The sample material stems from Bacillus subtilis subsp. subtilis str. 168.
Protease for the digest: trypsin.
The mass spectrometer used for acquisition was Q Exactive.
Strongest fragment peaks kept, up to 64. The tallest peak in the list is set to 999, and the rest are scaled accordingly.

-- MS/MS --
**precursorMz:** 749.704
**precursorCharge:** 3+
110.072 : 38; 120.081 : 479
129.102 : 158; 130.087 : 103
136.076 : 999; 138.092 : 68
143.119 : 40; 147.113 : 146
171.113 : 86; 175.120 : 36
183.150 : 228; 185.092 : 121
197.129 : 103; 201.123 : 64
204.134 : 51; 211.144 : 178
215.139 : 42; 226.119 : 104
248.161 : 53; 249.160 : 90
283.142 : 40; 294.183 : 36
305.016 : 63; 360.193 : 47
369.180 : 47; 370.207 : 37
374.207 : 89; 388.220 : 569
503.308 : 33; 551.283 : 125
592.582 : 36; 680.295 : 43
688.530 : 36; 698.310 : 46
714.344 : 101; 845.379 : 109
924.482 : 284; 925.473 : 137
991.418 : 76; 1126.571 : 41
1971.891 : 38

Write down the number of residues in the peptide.
19 residues.

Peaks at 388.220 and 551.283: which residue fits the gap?
The spacing comes out at 163.063. That corresponds to tyrosine (Y), residue mass 163.063.

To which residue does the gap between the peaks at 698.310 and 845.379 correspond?
The two peaks differ by 147.069; this matches phenylalanine (F), residue mass 147.068.

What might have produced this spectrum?
PQE(+14.02)NNTFYITTPIYYPSGK
ID confidence: high

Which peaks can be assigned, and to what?
y1 at 147.113, y2 at 204.134, y4 at 388.220, y5 at 551.283, y6 at 714.344, y8 at 924.482, y10 at 1126.571, b2 at 226.119, b3 at 369.180, b6 at 698.310, b7 at 845.379, y1-H2O at 129.102, y1-NH3 at 130.087, y4-H2O at 370.207, b6-H2O at 680.295, b8-NH3 at 991.418, int PI-CO at 183.150, int PS at 185.092, int IT-H2O at 197.129, int PI at 211.144, int IT at 215.139, int PIY at 374.207, immonium F at 120.081, immonium Y at 136.076